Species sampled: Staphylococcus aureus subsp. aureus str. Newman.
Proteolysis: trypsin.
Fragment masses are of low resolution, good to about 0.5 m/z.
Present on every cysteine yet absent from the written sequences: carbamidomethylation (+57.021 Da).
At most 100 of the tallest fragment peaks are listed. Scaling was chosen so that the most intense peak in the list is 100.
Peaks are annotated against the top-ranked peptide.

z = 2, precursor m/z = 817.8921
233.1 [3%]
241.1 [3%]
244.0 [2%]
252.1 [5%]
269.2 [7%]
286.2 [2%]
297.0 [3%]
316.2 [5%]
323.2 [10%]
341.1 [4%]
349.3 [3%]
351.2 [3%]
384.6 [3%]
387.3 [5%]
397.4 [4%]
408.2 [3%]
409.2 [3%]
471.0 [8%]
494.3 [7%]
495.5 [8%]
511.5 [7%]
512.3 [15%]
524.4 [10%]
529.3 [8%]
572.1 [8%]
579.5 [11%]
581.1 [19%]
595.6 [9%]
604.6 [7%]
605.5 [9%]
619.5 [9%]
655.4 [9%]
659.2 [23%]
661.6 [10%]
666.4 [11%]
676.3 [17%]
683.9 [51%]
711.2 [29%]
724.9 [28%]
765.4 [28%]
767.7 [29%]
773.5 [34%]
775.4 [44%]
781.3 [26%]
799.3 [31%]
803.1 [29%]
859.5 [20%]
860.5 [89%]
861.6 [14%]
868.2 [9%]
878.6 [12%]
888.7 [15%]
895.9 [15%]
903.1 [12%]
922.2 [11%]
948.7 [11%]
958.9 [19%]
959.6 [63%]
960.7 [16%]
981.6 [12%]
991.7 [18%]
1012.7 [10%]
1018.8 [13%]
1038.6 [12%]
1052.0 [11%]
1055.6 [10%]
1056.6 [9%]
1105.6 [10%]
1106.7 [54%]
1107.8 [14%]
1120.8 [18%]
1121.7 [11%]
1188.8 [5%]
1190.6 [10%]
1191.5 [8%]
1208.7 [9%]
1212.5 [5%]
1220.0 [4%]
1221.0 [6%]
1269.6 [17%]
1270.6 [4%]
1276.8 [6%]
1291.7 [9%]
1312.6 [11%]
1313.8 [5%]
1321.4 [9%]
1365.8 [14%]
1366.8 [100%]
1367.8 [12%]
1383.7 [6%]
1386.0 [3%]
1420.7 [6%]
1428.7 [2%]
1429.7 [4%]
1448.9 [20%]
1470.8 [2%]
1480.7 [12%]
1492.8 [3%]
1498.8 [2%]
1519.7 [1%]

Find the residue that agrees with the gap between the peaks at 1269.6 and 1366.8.
Gap: 97.2 | Match: proline (P) | Residue mass: 97.1

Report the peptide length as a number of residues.
Residue count: 15.

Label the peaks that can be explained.
323.2 → y3
495.5 → y5
773.5 → y7
387.3 → y7²⁺
860.5 → y8
959.6 → y9
1106.7 → y10
1269.6 → y11
1366.8 → y12
683.9 → y12²⁺
269.2 → b3
529.3 → b5
676.3 → b6
775.4 → b7
1312.6 → b12
1383.7 → b13
349.3 → b4-NH3
512.3 → b5-NH3
659.2 → b6-NH3
991.7 → b9-H2O
1365.8 → b13-H2O
241.1 → a3
1480.7 → y13 or b14
861.6 → y8 13C
960.7 → y9 13C
1107.8 → y10 13C
1270.6 → y11 13C
1313.8 → b12 13C
1367.8 → y12 13C

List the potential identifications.
1. GPNPYFVSFMGDAPK[Label:13C(6)15N(2)]: 99%